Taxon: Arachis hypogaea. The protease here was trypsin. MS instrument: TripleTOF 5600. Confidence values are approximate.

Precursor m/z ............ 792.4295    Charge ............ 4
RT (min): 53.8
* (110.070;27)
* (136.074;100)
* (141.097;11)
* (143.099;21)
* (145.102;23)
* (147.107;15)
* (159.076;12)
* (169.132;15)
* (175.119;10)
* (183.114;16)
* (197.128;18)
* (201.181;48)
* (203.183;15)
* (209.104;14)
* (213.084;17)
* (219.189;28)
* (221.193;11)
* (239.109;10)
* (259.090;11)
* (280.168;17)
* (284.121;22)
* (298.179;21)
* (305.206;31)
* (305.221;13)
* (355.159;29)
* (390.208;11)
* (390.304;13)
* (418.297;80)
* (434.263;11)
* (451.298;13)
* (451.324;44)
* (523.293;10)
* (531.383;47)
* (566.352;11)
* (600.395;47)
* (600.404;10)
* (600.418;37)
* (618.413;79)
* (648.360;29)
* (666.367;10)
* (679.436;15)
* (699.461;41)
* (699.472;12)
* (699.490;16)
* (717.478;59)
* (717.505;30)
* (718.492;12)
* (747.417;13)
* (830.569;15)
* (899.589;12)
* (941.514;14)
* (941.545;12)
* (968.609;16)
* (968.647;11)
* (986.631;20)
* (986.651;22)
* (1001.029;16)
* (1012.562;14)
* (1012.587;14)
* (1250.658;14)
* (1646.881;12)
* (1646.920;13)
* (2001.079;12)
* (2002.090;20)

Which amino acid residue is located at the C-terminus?
The residue is lysine (K).

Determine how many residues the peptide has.
24 amino acid residues.

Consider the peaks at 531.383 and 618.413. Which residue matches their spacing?
Gap 87.030: serine (S), residue mass 87.032.

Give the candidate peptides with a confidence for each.
1) [+304.2054]-ILSVISSYPNAAPVTVTHAFDLDK[+304.2054], probability 99%

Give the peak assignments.
* 136.074 = immonium Y
* 418.297 = b1
* 618.413 = b3
* 717.478 = b4
* 531.383 = b2
* 451.324 = y1
* 110.070 = immonium H
* 298.179 = int. PVT
* 986.631 = b7-H2O
* 197.128 = int. PV
* 280.168 = int. PVT-H2O
* 169.132 = int. PV-CO
* 679.436 = y3
* 830.569 = b5
* 941.514 = y5
* 209.104 = int. HA
* 1250.658 = y8
* 1012.562 = y6
* 1646.920 = y12
* 390.304 = a1
* 699.472 = b4-H2O
* 899.589 = b6-H2O
* 566.352 = y2
* 666.367 = y9-H2O^2
* 600.404 = b3-H2O

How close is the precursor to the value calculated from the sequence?
Taking 792.4457 as the calculated m/z, the error equals -20.4 ppm.

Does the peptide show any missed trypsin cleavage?
No missed cleavages.

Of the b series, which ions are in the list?
b1, b2, b3, b4 and b5.